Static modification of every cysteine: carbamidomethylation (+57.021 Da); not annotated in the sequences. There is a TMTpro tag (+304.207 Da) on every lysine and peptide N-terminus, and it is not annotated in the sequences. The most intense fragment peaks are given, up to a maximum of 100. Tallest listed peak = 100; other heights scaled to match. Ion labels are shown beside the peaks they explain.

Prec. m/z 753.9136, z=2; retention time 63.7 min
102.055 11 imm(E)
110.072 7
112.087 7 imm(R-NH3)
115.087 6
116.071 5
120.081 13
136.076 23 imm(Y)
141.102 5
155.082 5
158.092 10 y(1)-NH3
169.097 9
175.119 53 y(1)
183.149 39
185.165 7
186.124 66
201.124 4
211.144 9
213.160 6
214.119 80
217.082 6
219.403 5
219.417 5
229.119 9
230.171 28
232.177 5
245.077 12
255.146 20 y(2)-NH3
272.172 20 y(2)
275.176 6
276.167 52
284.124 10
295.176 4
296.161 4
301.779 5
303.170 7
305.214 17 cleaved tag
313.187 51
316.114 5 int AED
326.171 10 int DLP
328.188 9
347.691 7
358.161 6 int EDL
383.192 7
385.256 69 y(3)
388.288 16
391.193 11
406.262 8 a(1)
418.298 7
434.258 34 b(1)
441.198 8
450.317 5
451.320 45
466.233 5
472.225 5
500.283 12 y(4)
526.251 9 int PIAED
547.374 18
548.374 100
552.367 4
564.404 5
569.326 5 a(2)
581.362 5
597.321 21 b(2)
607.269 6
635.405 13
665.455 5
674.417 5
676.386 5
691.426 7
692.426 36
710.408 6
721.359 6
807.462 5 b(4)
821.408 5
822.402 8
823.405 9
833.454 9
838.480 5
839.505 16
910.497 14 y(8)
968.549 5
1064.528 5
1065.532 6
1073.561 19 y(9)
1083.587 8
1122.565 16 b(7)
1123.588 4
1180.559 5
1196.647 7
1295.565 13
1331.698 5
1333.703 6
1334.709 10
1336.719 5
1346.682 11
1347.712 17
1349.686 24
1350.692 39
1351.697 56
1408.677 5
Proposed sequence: EYPIAEDLPR [very strong, 99%]
Molecular formula: C62[13C]7H108N14[15N]2O21; Monoisotopic mass: 1505.8050 Da; Mass error: +5.0 ppm; Intensity explained: 26%; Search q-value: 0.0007

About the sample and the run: The sample was taken from Arabidopsis thaliana. Sample conditions: material: seedlings; medium: MS solid medium. Proteolysis was carried out with trypsin. The measurements used Q Exactive HF as the mass spectrometer and HCD for fragmentation.